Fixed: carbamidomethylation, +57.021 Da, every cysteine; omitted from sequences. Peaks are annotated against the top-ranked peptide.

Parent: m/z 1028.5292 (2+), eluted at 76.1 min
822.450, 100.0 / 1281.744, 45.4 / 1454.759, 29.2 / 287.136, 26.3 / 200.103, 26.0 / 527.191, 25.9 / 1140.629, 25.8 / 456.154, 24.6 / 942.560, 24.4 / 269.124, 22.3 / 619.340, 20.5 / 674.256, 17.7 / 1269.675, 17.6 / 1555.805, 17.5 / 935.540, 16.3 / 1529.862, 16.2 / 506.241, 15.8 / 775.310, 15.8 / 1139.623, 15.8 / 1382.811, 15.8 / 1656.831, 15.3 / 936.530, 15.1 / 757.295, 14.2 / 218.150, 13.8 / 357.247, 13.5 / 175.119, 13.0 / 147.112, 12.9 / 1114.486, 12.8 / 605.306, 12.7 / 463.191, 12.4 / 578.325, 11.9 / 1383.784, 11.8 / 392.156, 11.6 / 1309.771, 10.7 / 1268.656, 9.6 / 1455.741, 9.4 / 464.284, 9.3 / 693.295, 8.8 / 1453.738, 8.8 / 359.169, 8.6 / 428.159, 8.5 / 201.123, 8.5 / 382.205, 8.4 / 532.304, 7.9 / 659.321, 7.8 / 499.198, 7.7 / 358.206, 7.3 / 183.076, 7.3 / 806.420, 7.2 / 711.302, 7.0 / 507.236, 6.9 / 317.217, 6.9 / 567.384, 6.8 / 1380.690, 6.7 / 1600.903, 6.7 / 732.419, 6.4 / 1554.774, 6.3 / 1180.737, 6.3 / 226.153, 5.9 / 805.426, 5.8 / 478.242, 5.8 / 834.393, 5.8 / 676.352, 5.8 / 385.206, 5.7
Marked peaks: 147.112 -> y1; 532.304 -> y5; 619.340 -> y6; 732.419 -> y7; 942.560 -> y9; 1281.744 -> y12; 1382.811 -> y13; 1529.862 -> y14; 1600.903 -> y15; 456.154 -> b3; 527.191 -> b4; 674.256 -> b5; 775.310 -> b6; 1114.486 -> b9; 392.156 -> b3-CH4SO; 463.191 -> b4-CH4SO; 757.295 -> b6-H2O; 428.159 -> a3; 499.198 -> a4
Putative peptide: (ac)-M(ox)EHAFTPLEPLLSTGNLK
Match confidence: 0.90
Chemical formula: C92H146N22O29S
Theoretical neutral mass: 2055.0347 Da
Precursor error: +4.5 ppm
Share of listed intensity explained: 33%
Bonds covered: 9 of 17
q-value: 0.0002
From protein: Thiamine pyrophosphokinase 1 (TPK1, Q9H3S4)
Position in protein: 1-18
Looks chimeric with: AQSLTTGQEGFIPFNFVAK (2+, m/z 1028.03): 200.103 -> b2; 218.150 -> y2; 287.136 -> b3; 317.217 -> y3; 464.284 -> y4; 578.325 -> y5; 822.450 -> y7; 935.540 -> y8; 1139.623 -> y10; 1453.738 -> y13

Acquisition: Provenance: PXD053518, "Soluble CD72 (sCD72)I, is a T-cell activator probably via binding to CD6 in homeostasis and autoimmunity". Organism(s): Homo sapiens. Sample conditions: material: activated CD4+ T cells; clinical group: healthy; extract: anti-V5 immunoprecipitation, in-gel tryptic digest. Digestion was done with trypsin. Mass spectrometer: Q Exactive HF. Fragmentation method: HCD.